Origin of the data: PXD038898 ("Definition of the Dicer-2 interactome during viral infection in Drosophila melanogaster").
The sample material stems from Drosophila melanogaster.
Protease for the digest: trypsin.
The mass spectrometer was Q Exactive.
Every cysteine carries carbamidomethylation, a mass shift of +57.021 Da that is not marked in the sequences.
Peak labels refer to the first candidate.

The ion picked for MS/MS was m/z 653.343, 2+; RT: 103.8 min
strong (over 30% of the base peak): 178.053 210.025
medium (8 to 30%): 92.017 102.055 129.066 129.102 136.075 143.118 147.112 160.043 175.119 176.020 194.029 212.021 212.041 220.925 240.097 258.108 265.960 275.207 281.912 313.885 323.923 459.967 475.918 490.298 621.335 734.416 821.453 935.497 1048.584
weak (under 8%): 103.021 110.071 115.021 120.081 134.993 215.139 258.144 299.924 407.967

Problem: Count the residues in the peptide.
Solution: Peptide length = 11 residues.

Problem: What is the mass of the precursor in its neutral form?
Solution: By the relation M = (m/z − 1.00728) × 2, M is 1304.671 Da.

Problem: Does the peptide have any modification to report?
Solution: No modifications to list.

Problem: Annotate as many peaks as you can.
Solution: 102.055 = a(1); 175.119 = y(1); 240.097 = b(2)-H2O; 258.108 = b(2); 490.298 = y(4); 621.335 = y(5); 734.416 = y(6); 821.453 = y(7); 935.497 = y(8); 1048.584 = y(9)

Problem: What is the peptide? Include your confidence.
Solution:
* EQLNSLMTTLR | very strong

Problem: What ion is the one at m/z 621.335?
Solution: The ion observed at m/z 621.335 is y(5). It represents the last 5 residues (MTTLR), charge 1+.

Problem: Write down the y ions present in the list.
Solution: y1, y4, y5, y6, y7, y8 and y9.

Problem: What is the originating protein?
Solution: Myosin heavy chain, muscle (Mhc, P05661), residues 654 to 664; number of other genes with the same peptide: 2.

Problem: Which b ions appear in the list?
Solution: b2.